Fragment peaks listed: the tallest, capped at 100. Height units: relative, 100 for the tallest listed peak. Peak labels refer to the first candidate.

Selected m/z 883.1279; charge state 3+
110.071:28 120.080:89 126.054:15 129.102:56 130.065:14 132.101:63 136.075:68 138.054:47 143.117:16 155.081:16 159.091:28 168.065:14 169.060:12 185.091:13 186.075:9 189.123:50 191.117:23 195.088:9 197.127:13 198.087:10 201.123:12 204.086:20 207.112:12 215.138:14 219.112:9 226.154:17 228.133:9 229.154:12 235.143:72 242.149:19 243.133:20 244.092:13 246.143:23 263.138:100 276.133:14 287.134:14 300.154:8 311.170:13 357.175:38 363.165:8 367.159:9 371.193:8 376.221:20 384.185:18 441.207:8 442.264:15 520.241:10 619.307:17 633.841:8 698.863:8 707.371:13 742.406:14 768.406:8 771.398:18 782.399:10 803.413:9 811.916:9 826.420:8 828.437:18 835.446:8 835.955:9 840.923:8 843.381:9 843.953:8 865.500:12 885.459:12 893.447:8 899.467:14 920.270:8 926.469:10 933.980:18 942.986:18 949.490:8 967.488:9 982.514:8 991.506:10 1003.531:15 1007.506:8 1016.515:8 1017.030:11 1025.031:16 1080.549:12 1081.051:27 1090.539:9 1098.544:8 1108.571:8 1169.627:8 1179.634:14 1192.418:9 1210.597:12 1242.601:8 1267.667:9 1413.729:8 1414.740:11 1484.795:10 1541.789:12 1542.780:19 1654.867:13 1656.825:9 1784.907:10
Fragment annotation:
132.101	y1
189.123	y2
246.143	y3
263.138	b2
376.221	b3
619.307	b5
742.406	b13^2
835.446	b14^2
899.467	b15^2
942.986	b16^2
1016.515	b17^2
1080.549	b18^2
228.133	y3-H2O
357.175	y4-H2O
893.447	y16-H2O^2
1267.667	b11-NH3
933.980	b16-H2O^2
1007.506	b17-H2O^2
235.143	a2
215.138	internal-LE-CO
226.154	internal-PK
242.149	internal-IQ
243.133	internal-LE
244.092	internal-QD
276.133	internal-FQ
300.154	internal-LEG
363.165	internal-QSF
371.193	internal-QLE
520.241	internal-YIQD
120.080	F immonium
136.075	Y immonium
159.091	W immonium
835.955	b14^2 M+1
1081.051	b18^2 M+1
Call: VYIQDPKGNRIAQWQSFQLEGGL (prob. 99%)
Modifications: none
Formula: C120H183N33O35
Matched intensity: 50%
Cleavages seen: 12 of 22
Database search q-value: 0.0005
Precursor neutral mass: 2646.362 Da
Order not fixed by the main ion series: V1-Y2, Q4-D5, P6-Q13, L19-E20

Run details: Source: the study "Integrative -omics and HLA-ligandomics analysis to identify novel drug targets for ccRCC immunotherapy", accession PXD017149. Sample source (organism): Homo sapiens. Conditions of this sample: material: tumor tissue; clinical group: clear cell renal cell carcinoma; extract: HLA class II peptides (Tü39 and L243 immunoprecipitation). Digestion protocol: none (no protease). How were the spectra acquired? On LTQ Orbitrap, using HCD.